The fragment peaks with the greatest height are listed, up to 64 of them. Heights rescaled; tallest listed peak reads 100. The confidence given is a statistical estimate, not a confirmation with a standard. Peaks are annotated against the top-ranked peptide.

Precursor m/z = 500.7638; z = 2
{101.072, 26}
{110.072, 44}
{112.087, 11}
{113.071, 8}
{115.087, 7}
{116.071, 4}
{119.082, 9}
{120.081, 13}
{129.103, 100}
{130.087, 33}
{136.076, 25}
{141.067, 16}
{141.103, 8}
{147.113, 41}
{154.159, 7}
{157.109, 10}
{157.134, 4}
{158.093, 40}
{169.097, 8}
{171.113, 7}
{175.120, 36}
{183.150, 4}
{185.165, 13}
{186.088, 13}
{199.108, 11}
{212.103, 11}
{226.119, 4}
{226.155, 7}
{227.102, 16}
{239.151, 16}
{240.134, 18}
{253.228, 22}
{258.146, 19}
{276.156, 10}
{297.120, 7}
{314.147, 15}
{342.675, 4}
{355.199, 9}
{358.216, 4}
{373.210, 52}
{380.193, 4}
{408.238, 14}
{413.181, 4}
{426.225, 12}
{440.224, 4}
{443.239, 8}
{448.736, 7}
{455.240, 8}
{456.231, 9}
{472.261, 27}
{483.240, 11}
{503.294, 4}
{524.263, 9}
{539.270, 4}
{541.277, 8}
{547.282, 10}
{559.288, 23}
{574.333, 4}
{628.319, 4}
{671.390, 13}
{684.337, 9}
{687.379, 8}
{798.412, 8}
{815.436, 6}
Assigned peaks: 101.072 = immonium Q, 129.103 = y1-H2O, 130.087 = y1-NH3, 147.113 = y1, 158.093 = a2, 186.088 = b2, 258.146 = y2-H2O, 276.156 = y2, 297.120 = b3-NH3, 314.147 = b3, 355.199 = y3-H2O, 373.210 = y3, 413.181 = WPE internal, 443.239 = QKW internal, 541.277 = y4-H2O, 559.288 = y4, 628.319 = b5, 687.379 = y5, 798.412 = y6-NH3, 815.436 = y6
What it could be:
- NAQKWPEK [0.99]
Modifications: none
Elemental formula: C45H69N13O13
Calculated mass: 999.5138 Da
Share of listed intensity explained: 47%
Cleavages seen: 6 of 7
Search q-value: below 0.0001
Protein: Elongation factor 3 (NCU07922, Q7S9Z6)
Protein positions: 145-152
Taxon: Neurospora crassa
Precursor neutral mass: 999.513 Da
Residues the ladder does not order: N1-A2

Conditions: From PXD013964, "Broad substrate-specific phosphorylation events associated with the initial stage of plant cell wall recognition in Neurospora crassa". The sample derives from Neurospora crassa. The sample: strain: FGSC 2489; genotype: wild type; medium: Vogel's salts, pre-grown on 2% sucrose; treatment: D-xylose; dose: 2 mM; time: 2 minute. Proteins were proteolysed with trypsin. MS instrument: Q Exactive.